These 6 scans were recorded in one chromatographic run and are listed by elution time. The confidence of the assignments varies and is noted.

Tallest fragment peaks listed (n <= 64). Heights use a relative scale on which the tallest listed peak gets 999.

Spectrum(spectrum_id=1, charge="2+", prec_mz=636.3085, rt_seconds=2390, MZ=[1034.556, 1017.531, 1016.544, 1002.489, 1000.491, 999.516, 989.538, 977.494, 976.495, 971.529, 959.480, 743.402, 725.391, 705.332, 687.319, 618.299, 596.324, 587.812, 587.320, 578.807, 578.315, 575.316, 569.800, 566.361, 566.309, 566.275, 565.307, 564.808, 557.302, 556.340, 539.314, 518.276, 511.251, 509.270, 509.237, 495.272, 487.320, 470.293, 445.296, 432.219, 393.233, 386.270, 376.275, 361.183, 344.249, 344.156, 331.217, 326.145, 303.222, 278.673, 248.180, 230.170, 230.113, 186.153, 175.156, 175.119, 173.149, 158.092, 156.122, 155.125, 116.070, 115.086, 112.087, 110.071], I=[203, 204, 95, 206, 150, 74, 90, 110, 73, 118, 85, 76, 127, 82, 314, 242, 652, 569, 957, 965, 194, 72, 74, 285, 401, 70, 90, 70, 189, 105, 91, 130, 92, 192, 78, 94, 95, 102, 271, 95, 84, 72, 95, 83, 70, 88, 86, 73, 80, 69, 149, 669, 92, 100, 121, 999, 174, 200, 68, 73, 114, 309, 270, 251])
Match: [TMT6plex]-TRS[Phospho]WAGER, probability 99%
Ions assigned: 175.12 -> y1, 361.18 -> y3, 432.22 -> y4, 618.30 -> y5, 331.22 -> b1, 487.32 -> b2, 158.09 -> y1-17, 344.16 -> y3-17, 687.32 -> y6-98, 470.29 -> b2-17, 556.34 -> b3-98, 999.52 -> b7-98, 303.22 -> a1, 587.32 -> p-98^2+, 112.09 -> immonium R-17, 230.17 -> intact tag

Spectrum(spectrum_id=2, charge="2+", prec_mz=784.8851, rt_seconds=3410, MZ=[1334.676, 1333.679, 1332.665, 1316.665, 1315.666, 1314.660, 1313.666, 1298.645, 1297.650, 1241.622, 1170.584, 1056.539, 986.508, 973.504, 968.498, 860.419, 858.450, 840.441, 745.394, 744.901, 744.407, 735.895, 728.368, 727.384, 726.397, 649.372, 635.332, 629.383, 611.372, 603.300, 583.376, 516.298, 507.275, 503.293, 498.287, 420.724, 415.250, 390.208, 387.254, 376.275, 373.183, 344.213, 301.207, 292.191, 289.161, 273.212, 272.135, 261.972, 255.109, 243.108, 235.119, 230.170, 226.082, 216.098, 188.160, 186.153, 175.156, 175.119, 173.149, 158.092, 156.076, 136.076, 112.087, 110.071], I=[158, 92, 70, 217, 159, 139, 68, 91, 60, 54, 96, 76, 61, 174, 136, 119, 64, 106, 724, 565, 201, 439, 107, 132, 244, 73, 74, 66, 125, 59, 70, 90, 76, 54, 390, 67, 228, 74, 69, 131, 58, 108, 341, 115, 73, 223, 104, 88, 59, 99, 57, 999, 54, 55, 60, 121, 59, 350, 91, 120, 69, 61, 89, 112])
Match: [TMT6plex]-ANT[Phospho]LDNQLTNR, probability 99%
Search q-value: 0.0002
Ions assigned: 175.12 -> y1, 289.16 -> y2, 390.21 -> y3, 503.29 -> y4, 745.39 -> y6, 860.42 -> y7, 973.50 -> y8, 301.21 -> b1, 415.25 -> b2, 158.09 -> y1-17, 272.14 -> y2-17, 373.18 -> y3-17, 727.38 -> y6-18, 728.37 -> y6-17, 1056.54 -> y9-98, 1170.58 -> y10-98, 498.29 -> b3-98, 611.37 -> b4-98, 726.40 -> b5-98, 840.44 -> b6-98, 968.50 -> b7-98, 273.21 -> a1, 387.25 -> a2, 735.90 -> p-98^2+, 216.10 -> int. TN, 243.11 -> int. NQ, 112.09 -> immonium R-17, 230.17 -> intact tag

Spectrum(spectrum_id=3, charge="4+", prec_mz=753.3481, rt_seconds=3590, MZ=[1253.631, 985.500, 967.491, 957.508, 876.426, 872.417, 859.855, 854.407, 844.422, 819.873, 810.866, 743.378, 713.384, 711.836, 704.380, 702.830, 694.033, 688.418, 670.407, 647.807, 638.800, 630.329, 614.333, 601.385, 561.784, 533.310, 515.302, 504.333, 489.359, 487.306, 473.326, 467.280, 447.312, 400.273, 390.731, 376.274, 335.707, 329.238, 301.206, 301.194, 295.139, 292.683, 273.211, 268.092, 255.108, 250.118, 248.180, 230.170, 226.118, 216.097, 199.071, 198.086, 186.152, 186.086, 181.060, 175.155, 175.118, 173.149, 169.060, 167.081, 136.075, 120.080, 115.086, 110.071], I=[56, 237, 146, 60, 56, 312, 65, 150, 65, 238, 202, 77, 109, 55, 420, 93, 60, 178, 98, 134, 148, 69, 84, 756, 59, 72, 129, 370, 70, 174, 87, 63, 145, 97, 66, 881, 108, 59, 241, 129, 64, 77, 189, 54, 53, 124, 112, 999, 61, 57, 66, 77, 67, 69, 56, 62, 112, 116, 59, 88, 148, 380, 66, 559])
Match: [TMT6plex]-APSEEELHGDQTDFGQGS[Phospho]QSPQK[TMT6plex], probability 35%; else [TMT6plex]-APSEEELHGDQTDFGQGSQS[Phospho]PQK[TMT6plex], probability 30%; else [TMT6plex]-APSEEELHGDQT[Phospho]DFGQGSQSPQK[TMT6plex], probability 30%
Localization is not certain.
Ions assigned (best match): 376.27 -> y1, 504.33 -> y2, 601.39 -> y3, 301.19 -> y3^2+, 688.42 -> y4, 301.21 -> b1, 614.33 -> b4, 743.38 -> b5, 872.42 -> b6, 985.50 -> b7, 561.78 -> b8^2+, 647.81 -> b10^2+, 711.84 -> b11^2+, 819.87 -> b13^2+, 487.31 -> y2-17, 292.68 -> y3-17^2+, 670.41 -> y4-18, 335.71 -> y4-18^2+, 467.28 -> b3-18, 854.41 -> b6-18, 967.49 -> b7-18, 638.80 -> b10-18^2+, 702.83 -> b11-18^2+, 810.87 -> b13-18^2+, 273.21 -> a1, 844.42 -> a6, 957.51 -> a7, 186.09 -> int. GQ, 198.09 -> int. QS-18, 216.10 -> int. QS, 226.12 -> int. PQ, 110.07 -> immonium H, 120.08 -> immonium F, 230.17 -> intact tag

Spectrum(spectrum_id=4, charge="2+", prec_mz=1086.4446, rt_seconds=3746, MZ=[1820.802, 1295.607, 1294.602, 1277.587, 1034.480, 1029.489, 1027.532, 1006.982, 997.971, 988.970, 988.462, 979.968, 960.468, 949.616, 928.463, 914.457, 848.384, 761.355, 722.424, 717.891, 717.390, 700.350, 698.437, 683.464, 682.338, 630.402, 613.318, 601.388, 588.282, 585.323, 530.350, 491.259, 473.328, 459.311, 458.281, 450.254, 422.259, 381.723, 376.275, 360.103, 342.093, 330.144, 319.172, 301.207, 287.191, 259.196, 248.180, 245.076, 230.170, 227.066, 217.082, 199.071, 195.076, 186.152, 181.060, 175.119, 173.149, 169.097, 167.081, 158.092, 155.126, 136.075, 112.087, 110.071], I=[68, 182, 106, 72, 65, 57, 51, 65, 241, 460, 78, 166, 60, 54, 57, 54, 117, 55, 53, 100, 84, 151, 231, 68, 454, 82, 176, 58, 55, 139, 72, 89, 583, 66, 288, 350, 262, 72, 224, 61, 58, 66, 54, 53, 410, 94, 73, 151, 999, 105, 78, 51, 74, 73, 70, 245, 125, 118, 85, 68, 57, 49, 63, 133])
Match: [TMT6plex]-GYYSPYS[Phospho]VSGSGS[Phospho]TAGSR, probability 25%; else [TMT6plex]-GYYSPYS[Phospho]VSGS[Phospho]GSTAGSR, probability 20%; else [TMT6plex]-GYYS[Phospho]PYSVSGSGS[Phospho]TAGSR, probability 15%; else [TMT6plex]-GYYS[Phospho]PYSVSGS[Phospho]GSTAGSR, probability 15%
Localization is not certain.
Ions assigned (best match): 175.12 -> y1, 319.17 -> y3, 491.26 -> y5, 287.19 -> b1, 450.25 -> b2, 613.32 -> b3, 700.35 -> b4, 960.47 -> b6, 158.09 -> y1-17, 761.36 -> y9-98, 848.38 -> y10-98, 682.34 -> b4-18, 1029.49 -> b7-98, 259.20 -> a1, 422.26 -> a2, 585.32 -> a3, 112.09 -> immonium R-17, 136.08 -> immonium Y, 230.17 -> intact tag

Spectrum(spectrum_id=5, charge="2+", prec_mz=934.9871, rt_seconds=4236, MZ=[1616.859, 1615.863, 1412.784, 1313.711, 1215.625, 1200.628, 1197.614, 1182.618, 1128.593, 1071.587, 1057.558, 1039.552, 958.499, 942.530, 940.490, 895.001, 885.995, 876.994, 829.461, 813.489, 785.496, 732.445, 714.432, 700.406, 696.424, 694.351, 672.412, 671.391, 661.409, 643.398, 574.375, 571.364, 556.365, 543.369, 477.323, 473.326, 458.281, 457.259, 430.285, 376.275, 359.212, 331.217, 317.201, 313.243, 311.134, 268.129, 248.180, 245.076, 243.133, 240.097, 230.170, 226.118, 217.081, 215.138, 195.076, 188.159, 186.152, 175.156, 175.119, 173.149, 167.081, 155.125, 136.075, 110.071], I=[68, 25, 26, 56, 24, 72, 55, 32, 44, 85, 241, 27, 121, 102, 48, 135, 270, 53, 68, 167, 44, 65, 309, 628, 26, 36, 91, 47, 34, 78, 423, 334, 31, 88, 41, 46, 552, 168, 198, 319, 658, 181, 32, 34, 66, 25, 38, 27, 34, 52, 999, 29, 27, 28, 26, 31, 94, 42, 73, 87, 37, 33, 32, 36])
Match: [TMT6plex]-EVIEIEDAS[Phospho]PTK[TMT6plex], probability 99%
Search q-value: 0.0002
Ions assigned: 376.28 -> y1, 477.32 -> y2, 574.38 -> y3, 359.21 -> b1, 458.28 -> b2, 571.36 -> b3, 700.41 -> b4, 813.49 -> b5, 942.53 -> b6, 1057.56 -> b7, 1128.59 -> b8, 556.37 -> y3-18, 643.40 -> y4-98, 714.43 -> y5-98, 829.46 -> y6-98, 958.50 -> y7-98, 1071.59 -> y8-98, 1200.63 -> y9-98, 1313.71 -> y10-98, 1412.78 -> y11-98, 1039.55 -> b7-18, 1197.61 -> b9-98, 331.22 -> a1, 430.29 -> a2, 543.37 -> a3, 672.41 -> a4, 785.50 -> a5, 886.00 -> p-98^2+, 215.14 -> int. IE-28, 217.08 -> int. ED-28, 243.13 -> int. IE, 245.08 -> int. ED, 230.17 -> intact tag

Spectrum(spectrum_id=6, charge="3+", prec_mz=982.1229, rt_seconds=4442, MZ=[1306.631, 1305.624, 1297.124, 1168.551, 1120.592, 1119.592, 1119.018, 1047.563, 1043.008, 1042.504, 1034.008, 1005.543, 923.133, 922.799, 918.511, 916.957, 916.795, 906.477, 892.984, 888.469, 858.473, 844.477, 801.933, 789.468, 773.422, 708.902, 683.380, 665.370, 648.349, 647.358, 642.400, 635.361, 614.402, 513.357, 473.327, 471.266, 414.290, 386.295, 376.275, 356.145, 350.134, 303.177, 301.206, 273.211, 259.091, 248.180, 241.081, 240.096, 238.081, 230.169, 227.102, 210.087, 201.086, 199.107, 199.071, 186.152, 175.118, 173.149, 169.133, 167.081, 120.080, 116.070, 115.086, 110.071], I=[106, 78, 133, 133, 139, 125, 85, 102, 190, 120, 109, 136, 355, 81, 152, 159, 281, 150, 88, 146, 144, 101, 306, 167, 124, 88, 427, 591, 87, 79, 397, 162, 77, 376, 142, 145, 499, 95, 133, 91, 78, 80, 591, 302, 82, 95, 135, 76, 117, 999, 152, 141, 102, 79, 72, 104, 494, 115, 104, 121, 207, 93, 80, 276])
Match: [TMT6plex]-ALVEFESNPEET[Phospho]REPGS[Phospho]PPSVQR, probability 40%; else [TMT6plex]-ALVEFESNPEET[Phospho]REPGSPPS[Phospho]VQR, probability 35%; else [TMT6plex]-ALVEFESNPEETREPGS[Phospho]PPS[Phospho]VQR, probability 10%
Localization is not certain.
Ions assigned (best match): 175.12 -> y1, 303.18 -> y2, 683.38 -> y6, 301.21 -> b1, 414.29 -> b2, 513.36 -> b3, 642.40 -> b4, 789.47 -> b5, 918.51 -> b6, 1005.54 -> b7, 1119.59 -> b8, 471.27 -> y4-18, 665.37 -> y6-18, 906.48 -> y9-98, 273.21 -> a1, 386.30 -> a2, 614.40 -> a4, 199.11 -> int. PE-28, 227.10 -> int. PE, 241.08 -> int. EE-18, 259.09 -> int. EE, 356.15 -> int. PEE, 120.08 -> immonium F, 230.17 -> intact tag, 1120.59 -> b8 13C

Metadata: Taxonomy: Homo sapiens. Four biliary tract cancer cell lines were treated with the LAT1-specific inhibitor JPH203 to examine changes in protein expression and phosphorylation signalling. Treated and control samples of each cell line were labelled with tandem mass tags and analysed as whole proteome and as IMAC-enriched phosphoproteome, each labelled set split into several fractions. Sample conditions: strain: HuCCT1; material: biliary tract cancer cells; extract: IMAC phosphopeptide enrichment. Digestion of the proteins employed trypsin. Measured on Q Exactive.